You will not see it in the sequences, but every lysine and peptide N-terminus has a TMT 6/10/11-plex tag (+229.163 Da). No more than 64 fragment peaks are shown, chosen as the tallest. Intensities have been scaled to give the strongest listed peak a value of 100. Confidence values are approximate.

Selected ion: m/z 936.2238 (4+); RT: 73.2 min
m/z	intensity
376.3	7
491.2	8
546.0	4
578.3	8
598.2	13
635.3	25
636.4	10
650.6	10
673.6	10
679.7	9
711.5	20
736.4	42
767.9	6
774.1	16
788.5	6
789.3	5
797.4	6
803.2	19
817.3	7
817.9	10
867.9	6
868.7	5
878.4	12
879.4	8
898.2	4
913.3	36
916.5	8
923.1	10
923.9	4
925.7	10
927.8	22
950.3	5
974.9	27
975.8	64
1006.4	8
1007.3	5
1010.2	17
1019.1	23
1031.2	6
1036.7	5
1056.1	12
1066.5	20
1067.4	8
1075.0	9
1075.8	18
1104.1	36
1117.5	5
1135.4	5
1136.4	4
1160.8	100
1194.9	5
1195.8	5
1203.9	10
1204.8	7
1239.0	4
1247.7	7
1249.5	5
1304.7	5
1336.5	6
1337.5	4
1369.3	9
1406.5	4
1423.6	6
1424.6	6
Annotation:
- 376.3: y1
- 491.2: y2
- 578.3: y3
- 635.3: y4
- 878.4: y6
- 1006.4: y7
- 1135.4: y8
- 1249.5: y9
- 1336.5: y10
- 1423.6: y11
- 797.4: y13 2+
- 767.9: b12 2+
- 925.7: b15 2+
- 974.9: b16 2+
- 1075.0: b18 2+
- 1203.9: b21 2+
- 1117.5: y8-H2O
- 598.2: b9 2+ or b4-H2O
- 636.4: y4 iso1
- 879.4: y6 iso1
- 1007.3: y7 iso1
- 1337.5: y10 iso1
Candidates, best first:
- ISDAITHLNPENVTDVSLGISSNEQDQGSDK: very high, 99%
Modified residues: only the fixed ones
Source protein: CCR4-NOT transcription complex subunit 10 (CNOT10, Q9H9A5)
Protein positions: 587-617
Species: Homo sapiens
Neutral mass: 3740.866 Da
Residues whose order the peaks leave open: I1-N12, V13-D15, S17-L18, G19-I20, D26-Q27

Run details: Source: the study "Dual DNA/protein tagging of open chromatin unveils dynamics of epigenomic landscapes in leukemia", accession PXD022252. The sample material stems from Homo sapiens. Experimental condition: material: nuclear lysate; extract: streptavidin enrichment of biotin-tagged chromatin proteins. The proteins underwent trypsin digestion. The measurements used LTQ Orbitrap as the mass spectrometer and CID for fragmentation. Fragment masses are of low resolution, good to about 0.5 m/z.